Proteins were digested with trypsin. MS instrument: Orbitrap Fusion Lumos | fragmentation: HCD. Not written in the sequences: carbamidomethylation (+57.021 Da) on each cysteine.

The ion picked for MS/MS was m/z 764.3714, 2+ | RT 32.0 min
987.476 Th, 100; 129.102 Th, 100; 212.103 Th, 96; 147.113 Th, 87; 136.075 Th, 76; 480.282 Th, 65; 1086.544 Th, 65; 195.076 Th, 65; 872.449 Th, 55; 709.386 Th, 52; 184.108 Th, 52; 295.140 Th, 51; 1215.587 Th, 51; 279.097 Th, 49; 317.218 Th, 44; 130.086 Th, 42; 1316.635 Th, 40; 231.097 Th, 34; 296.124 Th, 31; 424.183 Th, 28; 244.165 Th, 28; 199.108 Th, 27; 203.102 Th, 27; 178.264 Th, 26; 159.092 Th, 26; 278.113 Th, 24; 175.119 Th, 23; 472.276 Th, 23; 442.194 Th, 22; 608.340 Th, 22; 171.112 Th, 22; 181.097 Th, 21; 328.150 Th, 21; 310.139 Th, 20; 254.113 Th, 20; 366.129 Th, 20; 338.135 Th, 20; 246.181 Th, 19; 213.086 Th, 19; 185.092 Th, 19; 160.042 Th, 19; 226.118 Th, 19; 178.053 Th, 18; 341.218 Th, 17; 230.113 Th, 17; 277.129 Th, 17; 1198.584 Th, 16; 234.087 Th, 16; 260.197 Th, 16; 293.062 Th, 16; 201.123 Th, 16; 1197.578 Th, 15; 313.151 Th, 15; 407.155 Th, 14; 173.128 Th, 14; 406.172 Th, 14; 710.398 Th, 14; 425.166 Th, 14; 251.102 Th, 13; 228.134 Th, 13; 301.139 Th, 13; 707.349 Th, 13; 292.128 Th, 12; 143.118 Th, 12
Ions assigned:
m/z 147.113: y1+
m/z 260.197: y2+
m/z 317.218: y3+
m/z 480.282: y4+
m/z 608.340: y5+
m/z 709.386: y6+
m/z 872.449: y7+
m/z 987.476: y8+
m/z 1086.544: y9+
m/z 1215.587: y10+
m/z 1316.635: y11+
m/z 707.349: y12++
m/z 212.103: b2+
m/z 313.151: b3+
m/z 442.194: b4+
m/z 129.102: y1-H2O+
m/z 130.086: y1-NH3+
m/z 1197.578: y10-H2O+
m/z 195.076: b2-NH3+
m/z 295.140: b3-H2O+
m/z 296.124: b3-NH3+
m/z 424.183: b4-H2O+
m/z 425.166: b4-NH3+
m/z 184.108: a2+
m/z 143.118: int GI-CO
m/z 171.112: int GI
m/z 181.097: int PT-H2O
m/z 199.108: int PT
m/z 203.102: int TE-CO
m/z 213.086: int TE-H2O
m/z 230.113: int TQ
m/z 231.097: int TE
m/z 251.102: int DY-CO
m/z 279.097: int DY
m/z 292.128: int QY
m/z 310.139: int PTE-H2O
m/z 328.150: int PTE
m/z 136.075: imm(Y)
m/z 1198.584: y10-H2O+ isotope
ID: NPTEVDYTQYGIK
P(correct): 0.99
Calculated mass: 1526.7253 Da
Precursor error: +1.9 ppm
Bonds covered: 12 of 12
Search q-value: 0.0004
Stretches of unproven order: none